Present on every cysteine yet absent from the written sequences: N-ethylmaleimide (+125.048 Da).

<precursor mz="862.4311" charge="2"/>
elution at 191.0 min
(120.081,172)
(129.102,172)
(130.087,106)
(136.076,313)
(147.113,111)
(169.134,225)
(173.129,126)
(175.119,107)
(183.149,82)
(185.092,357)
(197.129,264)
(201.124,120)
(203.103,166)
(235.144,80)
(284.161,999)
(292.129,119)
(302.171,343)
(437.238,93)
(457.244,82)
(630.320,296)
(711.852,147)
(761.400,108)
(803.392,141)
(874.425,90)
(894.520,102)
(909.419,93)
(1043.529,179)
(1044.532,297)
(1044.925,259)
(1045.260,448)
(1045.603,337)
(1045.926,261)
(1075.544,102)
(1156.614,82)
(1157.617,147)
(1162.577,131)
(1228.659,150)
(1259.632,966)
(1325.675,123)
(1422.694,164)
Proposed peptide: TTVYPSSGDLFVFYK (confidence 0.99)
PTMs: none
Precursor mass error: -1.6 ppm
Share of listed intensity explained: 58%
Bonds covered: 7 of 14
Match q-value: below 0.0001
Neutral mass: 1722.848 Da
Order not shown by the fragments: S7-V12, F13-Y14
Fragment annotation: {"147.113": "y1", "457.244": "y3", "1075.544": "y9", "1162.577": "y10", "1259.632": "y11", "630.320": "y11(2+)", "1422.694": "y12", "711.852": "y12(2+)", "203.103": "b2", "302.171": "b3", "129.102": "y1-H2O", "130.087": "y1-NH3", "803.392": "y14-NH3(2+)", "185.092": "b2-H2O", "284.161": "b3-H2O", "173.129": "int TV-CO", "201.124": "int TV", "120.081": "immonium F", "136.076": "immonium Y"}

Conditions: The material is from Drosophila melanogaster. Peptides were generated by digestion with trypsin. Fragmentation: HCD; instrument: Q Exactive Plus.